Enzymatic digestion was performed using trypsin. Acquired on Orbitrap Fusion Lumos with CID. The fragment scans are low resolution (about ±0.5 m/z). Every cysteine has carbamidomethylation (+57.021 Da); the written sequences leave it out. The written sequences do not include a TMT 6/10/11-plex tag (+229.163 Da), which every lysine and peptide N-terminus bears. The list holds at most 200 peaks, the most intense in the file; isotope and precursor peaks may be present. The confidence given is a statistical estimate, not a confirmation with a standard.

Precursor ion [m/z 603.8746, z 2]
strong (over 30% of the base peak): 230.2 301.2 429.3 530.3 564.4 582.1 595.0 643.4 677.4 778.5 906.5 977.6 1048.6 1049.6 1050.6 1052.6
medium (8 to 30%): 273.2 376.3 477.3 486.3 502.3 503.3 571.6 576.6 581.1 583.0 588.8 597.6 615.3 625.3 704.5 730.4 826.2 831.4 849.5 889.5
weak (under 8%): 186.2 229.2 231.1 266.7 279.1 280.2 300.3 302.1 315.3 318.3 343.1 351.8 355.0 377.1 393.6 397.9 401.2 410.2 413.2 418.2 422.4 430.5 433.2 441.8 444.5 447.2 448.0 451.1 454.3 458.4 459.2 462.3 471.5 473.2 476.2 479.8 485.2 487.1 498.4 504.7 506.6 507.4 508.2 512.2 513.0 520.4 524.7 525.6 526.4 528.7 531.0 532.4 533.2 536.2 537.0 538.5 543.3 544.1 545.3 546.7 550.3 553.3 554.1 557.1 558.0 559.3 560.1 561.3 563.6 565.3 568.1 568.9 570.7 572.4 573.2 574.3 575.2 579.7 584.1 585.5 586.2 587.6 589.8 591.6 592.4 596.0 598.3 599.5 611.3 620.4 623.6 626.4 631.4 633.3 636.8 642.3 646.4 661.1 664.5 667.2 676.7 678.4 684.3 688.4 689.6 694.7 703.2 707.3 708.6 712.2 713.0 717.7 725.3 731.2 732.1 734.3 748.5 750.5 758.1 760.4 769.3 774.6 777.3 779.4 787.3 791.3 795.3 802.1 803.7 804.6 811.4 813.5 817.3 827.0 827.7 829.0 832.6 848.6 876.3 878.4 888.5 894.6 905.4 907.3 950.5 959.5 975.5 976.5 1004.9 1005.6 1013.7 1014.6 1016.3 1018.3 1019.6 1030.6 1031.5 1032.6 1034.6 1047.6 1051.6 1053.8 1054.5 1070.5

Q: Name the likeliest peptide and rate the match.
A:
- AQTISTK 99%

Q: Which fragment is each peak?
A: 273.2 -> a1, 301.2 -> b1, 376.3 -> y1, 377.1 -> y1 isotope, 401.2 -> a2, 429.3 -> b2, 477.3 -> y2, 502.3 -> a3, 512.2 -> b3-H2O, 530.3 -> b3, 564.4 -> y3, 565.3 -> y3 isotope, 595.0 -> parent-H2O^2+, 625.3 -> b4-H2O, 643.4 -> b4, 677.4 -> y4, 678.4 -> y4 isotope, 730.4 -> b5, 731.2 -> b5 isotope, 778.5 -> y5, 779.4 -> y5 isotope, 813.5 -> b6-H2O, 831.4 -> b6, 889.5 -> y6-NH3, 906.5 -> y6